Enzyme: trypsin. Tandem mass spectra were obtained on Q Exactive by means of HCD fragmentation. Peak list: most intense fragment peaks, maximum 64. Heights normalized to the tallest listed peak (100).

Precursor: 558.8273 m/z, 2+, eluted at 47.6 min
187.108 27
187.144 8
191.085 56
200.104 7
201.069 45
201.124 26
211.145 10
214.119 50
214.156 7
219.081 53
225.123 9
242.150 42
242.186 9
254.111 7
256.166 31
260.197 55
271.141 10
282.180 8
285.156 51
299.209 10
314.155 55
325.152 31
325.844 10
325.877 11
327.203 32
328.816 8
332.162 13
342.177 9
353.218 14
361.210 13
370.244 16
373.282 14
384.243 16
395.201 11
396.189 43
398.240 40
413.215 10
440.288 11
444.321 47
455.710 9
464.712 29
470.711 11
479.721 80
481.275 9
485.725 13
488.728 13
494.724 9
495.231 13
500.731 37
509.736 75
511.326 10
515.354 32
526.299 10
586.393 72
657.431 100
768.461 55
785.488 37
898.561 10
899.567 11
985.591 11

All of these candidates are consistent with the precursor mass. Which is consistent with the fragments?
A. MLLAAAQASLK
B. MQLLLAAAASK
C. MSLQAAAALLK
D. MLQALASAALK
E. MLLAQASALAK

MSLQAAAALLK, choice C.

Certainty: very high, 99%
Marked peaks:
191.085,a(2)+
200.104,internal-QA
201.069,b(2)-H2O+
201.124,internal-SL
214.119,internal-AAA
214.156,internal-LQ-CO
219.081,b(2)+
242.150,internal-LQ
242.186,y(2)-H2O+
256.166,internal-AAL
260.197,y(2)+
271.141,internal-QAA
285.156,internal-AAAA
314.155,b(3)-H2O+
327.203,internal-AAAL
332.162,b(3)+
342.177,internal-QAAA
373.282,y(3)+
444.321,y(4)+
515.354,y(5)+
586.393,y(6)+
657.431,y(7)+
768.461,y(8)-NH3+
785.488,y(8)+
898.561,y(9)+
899.567,y(9)+ M+1
985.591,y(10)+